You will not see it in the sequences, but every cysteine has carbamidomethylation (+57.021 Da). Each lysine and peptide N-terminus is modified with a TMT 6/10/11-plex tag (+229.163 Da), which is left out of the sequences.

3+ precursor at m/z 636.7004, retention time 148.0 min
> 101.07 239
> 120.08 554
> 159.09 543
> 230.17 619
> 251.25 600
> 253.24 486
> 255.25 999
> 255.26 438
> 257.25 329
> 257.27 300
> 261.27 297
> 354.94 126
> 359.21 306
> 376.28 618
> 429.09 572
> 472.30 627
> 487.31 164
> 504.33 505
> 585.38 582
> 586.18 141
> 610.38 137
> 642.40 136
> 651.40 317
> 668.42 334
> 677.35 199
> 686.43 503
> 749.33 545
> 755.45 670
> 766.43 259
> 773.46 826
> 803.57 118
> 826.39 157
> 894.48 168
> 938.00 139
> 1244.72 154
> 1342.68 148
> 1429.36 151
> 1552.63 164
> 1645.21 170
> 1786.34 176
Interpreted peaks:
imm Q: 101.07
imm F: 120.08
intact tag: 230.17
b(1): 359.21
y(1): 376.28
b(2): 472.30
y(2)-NH3: 487.31
y(2): 504.33
b(3): 585.38
y(3): 651.40
b(4)-H2O: 668.42
b(4): 686.43
b(5)-H2O: 755.45
y(4): 766.43
b(5): 773.46
y(5): 894.48
Possible peptides:
- EILTSLQQDFQK [confident]
Elemental formula: C80[13C]8H144N18[15N]2O26
Calculated monoisotopic mass: 1907.0770 Da
Precursor error: +1.3 ppm
Share of listed intensity explained: 50%

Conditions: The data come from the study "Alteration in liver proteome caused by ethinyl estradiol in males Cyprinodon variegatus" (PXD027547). Origin (species): Cyprinodon variegatus. Sample details: run type: fraction series; material: liver; sex: male; TMT mix: 5 ethinyl estradiol 100 ng/L pools and 5 solvent control (DMSO) pools; time: 7 days exposure. The sample was digested using trypsin. Instrument for these spectra: LTQ Orbitrap Elite.